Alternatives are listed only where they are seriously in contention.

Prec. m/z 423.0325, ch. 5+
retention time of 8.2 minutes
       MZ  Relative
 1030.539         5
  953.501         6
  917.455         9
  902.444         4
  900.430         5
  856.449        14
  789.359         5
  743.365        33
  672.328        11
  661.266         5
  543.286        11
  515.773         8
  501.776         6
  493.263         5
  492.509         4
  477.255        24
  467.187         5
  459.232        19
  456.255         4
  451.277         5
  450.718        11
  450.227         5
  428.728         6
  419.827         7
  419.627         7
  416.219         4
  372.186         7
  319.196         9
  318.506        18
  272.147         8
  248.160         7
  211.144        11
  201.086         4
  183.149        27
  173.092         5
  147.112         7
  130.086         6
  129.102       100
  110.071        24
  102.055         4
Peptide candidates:
1. KKGHHEAEIKPLAQ(+0.98)SHATK, 0.50
2. KKGHHEAELKPLAQ(+0.98)SHATK, 0.50
Observed mass: 2110.126 Da
Assigned peaks, taking the likeliest candidate: 129.102 b2^2; 743.365 y7; 183.149 int PL-28; 110.071 immonium H; 477.255 y9^2; 459.232 b8^2; 318.506 y9^3; 856.449 y8; 211.144 int PL; 450.718 b8-17^2; 543.286 y5; 672.328 y6; 917.455 b8; 319.196 y3; 515.773 b9^2; 272.147 y5^2; 147.112 y1; 248.160 y2; 419.627 parent-17^5; 372.186 y7^2; 419.827 parent-17^5 iso1; 428.728 y8^2; 953.501 y9; 130.086 y1-17; 173.092 int AT; 467.187 int HEAE; 900.430 b8-17; 1030.539 b9; 450.227 b8-18^2; 451.277 b4; 456.255 y4; 201.086 int EA; 102.055 immonium E

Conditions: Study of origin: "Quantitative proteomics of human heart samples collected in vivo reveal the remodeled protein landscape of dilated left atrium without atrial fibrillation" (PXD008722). Organism of origin: Homo sapiens. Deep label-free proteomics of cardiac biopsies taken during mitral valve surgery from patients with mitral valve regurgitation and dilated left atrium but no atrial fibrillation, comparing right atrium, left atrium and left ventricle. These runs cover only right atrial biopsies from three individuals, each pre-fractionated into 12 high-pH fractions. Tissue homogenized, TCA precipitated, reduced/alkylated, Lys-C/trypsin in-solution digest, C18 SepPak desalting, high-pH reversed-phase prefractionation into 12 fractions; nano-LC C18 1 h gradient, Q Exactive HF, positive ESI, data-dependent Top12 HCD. Experimental condition: material: right atrium biopsy; clinical group: mitral valve regurgitation; fraction: 12. Digestion enzyme: trypsin. Fragment ions were generated by HCD.